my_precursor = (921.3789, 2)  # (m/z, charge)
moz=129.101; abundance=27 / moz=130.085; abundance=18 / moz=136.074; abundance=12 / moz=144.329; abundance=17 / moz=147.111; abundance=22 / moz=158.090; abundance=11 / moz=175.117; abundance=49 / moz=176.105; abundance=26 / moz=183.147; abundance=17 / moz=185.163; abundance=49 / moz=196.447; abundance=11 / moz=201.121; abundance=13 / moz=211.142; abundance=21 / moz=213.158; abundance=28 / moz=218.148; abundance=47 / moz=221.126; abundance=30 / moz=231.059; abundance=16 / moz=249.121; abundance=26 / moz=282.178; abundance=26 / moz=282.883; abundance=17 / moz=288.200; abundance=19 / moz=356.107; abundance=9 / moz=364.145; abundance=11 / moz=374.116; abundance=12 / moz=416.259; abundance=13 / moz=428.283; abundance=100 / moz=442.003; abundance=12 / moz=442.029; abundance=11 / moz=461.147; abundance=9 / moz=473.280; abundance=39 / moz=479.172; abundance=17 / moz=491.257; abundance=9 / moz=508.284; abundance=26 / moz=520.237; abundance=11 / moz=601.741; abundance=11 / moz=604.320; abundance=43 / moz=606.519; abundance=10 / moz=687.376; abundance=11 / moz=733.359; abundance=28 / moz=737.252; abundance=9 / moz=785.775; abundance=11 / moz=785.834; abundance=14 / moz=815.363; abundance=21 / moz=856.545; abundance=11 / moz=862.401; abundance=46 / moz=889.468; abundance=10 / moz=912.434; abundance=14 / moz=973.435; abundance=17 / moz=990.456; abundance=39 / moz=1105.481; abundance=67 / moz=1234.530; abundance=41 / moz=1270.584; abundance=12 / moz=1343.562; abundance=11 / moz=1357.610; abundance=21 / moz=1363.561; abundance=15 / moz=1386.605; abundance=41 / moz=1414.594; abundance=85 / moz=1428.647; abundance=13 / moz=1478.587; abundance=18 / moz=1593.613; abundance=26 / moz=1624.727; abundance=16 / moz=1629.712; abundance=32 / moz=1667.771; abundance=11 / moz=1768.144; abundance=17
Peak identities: 175.117 is y1 +R, 288.200 is y2 +L, 416.259 is y3 +Q, 473.280 is y4 +G, 604.320 is y5 +M, 733.359 is y6 +E, 862.401 is y7 +E, 990.456 is y8 +Q, 1105.481 is y9 +D, 1234.530 is y10 +E, 1363.561 is y11 +E, 1478.587 is y12 +D, 1593.613 is y13 +D, 249.121 is b2 +FT, 364.145 is b3 +D, 479.172 is b4 +D, 737.252 is b6 +EE, 158.090 is y1-NH3, 973.435 is y8-NH3, 221.126 is a2, 356.107 is internal-DEE-H2O, 374.116 is internal-DEE, 461.147 is internal-TDDE
Possible sequences:
#1 FTDDEEDQEEMGQLR	confident, 99%
Monoisotopic mass: 1840.7421 Da | Mass error: +0.6 ppm | Bond coverage: 13 of 14 | Protein match: Zinc finger CCHC domain-containing protein 8 (ZCCHC8, A0A671VNI8) | Measured neutral mass: 1840.743 Da | Order not shown by the fragments: F1-T2

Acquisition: Derived from Sparus aurata. Recorded for this sample: material: skin mucus; treatment: repeated net-handling. The protein sample was treated with trypsin for digestion. The experiment used Q Exactive as its mass spectrometer.